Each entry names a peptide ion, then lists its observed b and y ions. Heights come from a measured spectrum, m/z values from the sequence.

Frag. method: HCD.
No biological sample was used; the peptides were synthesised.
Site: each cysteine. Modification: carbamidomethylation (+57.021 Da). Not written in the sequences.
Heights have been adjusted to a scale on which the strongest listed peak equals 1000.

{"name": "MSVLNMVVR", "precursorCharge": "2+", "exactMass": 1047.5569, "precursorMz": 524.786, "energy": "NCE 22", "mz_values": [175.1190,219.0798,274.1874,318.1482,366.2153,373.2558,415.7495,431.2323,459.2655,504.2963,545.2752,618.3392,676.3157,731.4233,775.3841,830.4917,874.4525,917.5237], "intensity_values": [170,450,140,370,20,180,240,180,60,200,40,860,30,1000,50,630,20,580], "label": ["y1","b2","y2","b3","y6++","y3","y7++","b4","y8++","y4","b5","y5","b6","y6","b7","y7","b8","y8"]}

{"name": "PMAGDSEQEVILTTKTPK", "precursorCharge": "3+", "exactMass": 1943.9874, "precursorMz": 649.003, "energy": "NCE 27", "mz_values": [147.1128,229.1005,244.1656,300.1376,338.2054,345.2133,394.7475,451.2895,472.1860,473.3082,500.8237,559.2181,574.3559,629.3743,675.4036,688.2607,737.4116,788.4876,794.9250,816.3193,823.4358,851.4218,858.9543,899.9482,901.5717,924.4746,945.3618,1000.6401,1044.4303,1129.6827,1157.5143], "intensity_values": [138,277,231,108,31,169,77,62,108,62,62,46,108,46,369,108,92,461,62,154,246,62,1000,31,385,446,354,108,231,46,77], "label": ["y1","b2","y2","b3","y6++","y3","y7++","y8++","b5","y4","y9++","b6","y5","y11++","y6","b7","y13++","y7","y14++","b8","y15++","b16++","y16++","b17++","y8","y17++","b9","y9","b10","y10","b11"]}

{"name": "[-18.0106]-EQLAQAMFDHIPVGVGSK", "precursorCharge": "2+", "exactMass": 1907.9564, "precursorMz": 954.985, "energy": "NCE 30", "mz_values": [147.1128,234.1448,240.0979,291.1663,353.1819,390.2347,424.2191,447.2562,546.3246,552.2776,578.3115,623.3148,643.3774,643.8317,679.3503,743.3796,754.3552,756.4614,778.8981,835.4402,893.5203,1008.5472,1153.5095,1155.6157,1266.5936,1286.6561,1357.6932,1462.7147,1485.7518,1519.7362,1556.7889,1618.8046], "intensity_values": [40,60,80,260,460,60,320,250,30,140,10,380,1000,40,70,60,50,100,100,40,100,90,230,140,240,140,130,50,40,20,20,30], "label": ["y1","y2","b2","y3","b3","y4","b4","y5","y6","b5","y11++","b6","y7","y12++","y13++","y14++","b7","y8","y15++","y16++","y9","y10","b10","y11","b11","y12","y13","b13","y14","b14","y15","b15"]}